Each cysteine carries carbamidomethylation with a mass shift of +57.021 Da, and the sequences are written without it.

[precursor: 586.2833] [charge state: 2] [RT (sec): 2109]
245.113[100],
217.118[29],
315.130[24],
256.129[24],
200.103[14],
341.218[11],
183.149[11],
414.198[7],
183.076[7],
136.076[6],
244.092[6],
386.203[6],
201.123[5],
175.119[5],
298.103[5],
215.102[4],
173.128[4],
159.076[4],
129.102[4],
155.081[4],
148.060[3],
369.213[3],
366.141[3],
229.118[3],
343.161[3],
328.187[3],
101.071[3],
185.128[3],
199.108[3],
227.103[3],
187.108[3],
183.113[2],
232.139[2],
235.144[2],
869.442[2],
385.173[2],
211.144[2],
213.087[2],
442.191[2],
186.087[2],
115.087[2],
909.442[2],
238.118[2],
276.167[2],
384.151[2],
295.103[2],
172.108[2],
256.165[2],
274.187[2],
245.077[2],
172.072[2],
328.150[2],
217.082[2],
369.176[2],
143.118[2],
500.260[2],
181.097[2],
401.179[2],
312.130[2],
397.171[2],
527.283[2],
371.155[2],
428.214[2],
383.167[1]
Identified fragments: 148.06 y1, 245.11 y2, 200.10 b2, 315.13 b3, 414.20 b4, 527.28 b5, 227.10 y2-H2O, 328.15 y3-H2O, 385.17 y4-H2O, 442.19 y5-H2O, 183.08 b2-NH3, 298.10 b3-NH3, 397.17 b4-NH3, 909.44 b10-H2O, 172.11 a2, 386.20 a4, 159.08 int. GT, 172.07 int. NG, 181.10 int. TP-H2O, 185.13 int. IA, 186.09 int. AN, 187.11 int. DV-CO, 199.11 int. TP, 215.10 int. DV, 238.12 int. GTP-H2O, 244.09 int. QD, 256.13 int. GTP, 328.19 int. DVI, 343.16 int. QDV, 101.07 imm(Q)
Peptide matches: {"AQDVIANGGTPE": "confident"}
Modifications: none; Formula: C48H78N14O20; Monoisotopic mass: 1170.5517 Da; Precursor mass error: +0.3 ppm; Explained intensity: 65%; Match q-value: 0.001; Observed mass: 1170.552 Da

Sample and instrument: Sample origin: Synechococcus elongatus PCC 7942 = FACHB-805. Conditions of this sample: strain: PCC 7942; material: isolated thylakoid membranes; genotype: wild type; medium: BG11; treatment: growth light (40 µmol photons m-2 s-1); time: 14 days. The digest was prepared with trypsin. Instrument = Q Exactive.